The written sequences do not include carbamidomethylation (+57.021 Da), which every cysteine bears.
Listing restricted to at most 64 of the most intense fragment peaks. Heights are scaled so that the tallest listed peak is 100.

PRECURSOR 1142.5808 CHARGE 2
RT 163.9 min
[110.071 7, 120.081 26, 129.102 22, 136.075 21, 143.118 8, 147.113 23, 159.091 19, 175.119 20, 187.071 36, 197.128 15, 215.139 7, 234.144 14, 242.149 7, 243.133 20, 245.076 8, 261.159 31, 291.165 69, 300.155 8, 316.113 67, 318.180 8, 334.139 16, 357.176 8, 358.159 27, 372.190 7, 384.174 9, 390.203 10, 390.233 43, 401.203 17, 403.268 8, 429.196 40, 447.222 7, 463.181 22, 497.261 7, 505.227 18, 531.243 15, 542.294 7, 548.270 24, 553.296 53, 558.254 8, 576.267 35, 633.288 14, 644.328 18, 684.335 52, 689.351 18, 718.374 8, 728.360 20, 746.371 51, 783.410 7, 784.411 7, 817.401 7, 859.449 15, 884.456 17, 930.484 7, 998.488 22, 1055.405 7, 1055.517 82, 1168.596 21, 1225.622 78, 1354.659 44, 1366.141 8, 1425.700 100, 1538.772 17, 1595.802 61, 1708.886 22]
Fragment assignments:
mz,ion
120.081,imm(F)
129.102,y1-H2O
136.075,imm(Y)
147.113,y1
187.071,b2
215.139,internal-EI-CO
234.144,y2
242.149,internal-GIA
243.133,internal-EI
245.076,internal-DE
261.159,internal-IF
291.165,y3
300.155,internal-EGI
316.113,b3
318.180,internal-FLG
357.176,internal-EGIG
358.159,internal-DEI
372.190,internal-GNTV
390.203,internal-EIF
390.233,y4
401.203,a4
429.196,b4
505.227,internal-DEIF
548.270,a5
553.296,y5
558.254,b5-H2O
576.267,b5
684.335,y6
689.351,b6
718.374,a7
728.360,b7-H2O
746.371,b7
783.410,y7
784.411,y7 M+1
859.449,b8
884.456,y8
930.484,b9
998.488,y9
1055.517,y10
1168.596,y11
1225.622,y12
1354.659,y13
1425.700,y14
1538.772,y15
1595.802,y16
1708.886,y17
Best match: ADEIFLGIAEGIGNTVMYVGSK
Estimated confidence: weak
Runners-up: ADEIFLGIAEGLGNTVMYVGSK (weak)
Precursor neutral mass: 2283.147 Da

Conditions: Experimental condition: organism: microbial mat metagenome (Epsilon- and Gammaproteobacteria); material: filamentous microbial biofilm; setting: shallow-water marine gas vent, about 3 m depth; extract: total protein, Laemmli buffer and urea, in-gel trypsin digest; method: label-free nanoLC-MS/MS, C18, Q Exactive HF, data-dependent acquisition. Proteins were digested with trypsin.